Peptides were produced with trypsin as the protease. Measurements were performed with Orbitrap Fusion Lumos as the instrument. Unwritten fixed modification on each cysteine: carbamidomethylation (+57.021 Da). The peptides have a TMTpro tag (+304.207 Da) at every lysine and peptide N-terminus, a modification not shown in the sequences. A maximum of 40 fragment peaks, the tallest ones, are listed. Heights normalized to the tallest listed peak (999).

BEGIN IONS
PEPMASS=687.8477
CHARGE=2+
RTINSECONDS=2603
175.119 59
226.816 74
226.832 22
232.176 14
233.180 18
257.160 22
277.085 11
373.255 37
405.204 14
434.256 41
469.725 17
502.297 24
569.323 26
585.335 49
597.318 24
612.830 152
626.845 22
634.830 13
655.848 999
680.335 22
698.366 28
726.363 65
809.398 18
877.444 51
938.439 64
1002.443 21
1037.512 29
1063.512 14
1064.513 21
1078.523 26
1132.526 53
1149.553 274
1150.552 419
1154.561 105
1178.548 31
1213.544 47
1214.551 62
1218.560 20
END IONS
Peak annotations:
175.119,y1
257.160,y2-NH3
373.255,y3
434.256,b1
502.297,y4
569.323,a2
585.335,y5-CH4SO
597.318,b2
655.848,prec-CH4SO(2+)
698.366,a3
726.363,b3
809.398,b4-CH4SO
877.444,y7-CH4SO
938.439,b5-CH4SO
1002.443,b5
1037.512,b6-CH4SO
Leading candidate: EYEM[Oxidation]EVVR
Estimated confidence: probable, 90%
Mods: oxidation on M4
Elemental formula: C53[13C]7H96N12[15N]2O20S
Calculated mass: 1373.6822 Da
Bonds covered: 6 of 7
Order not fixed by the main ion series: none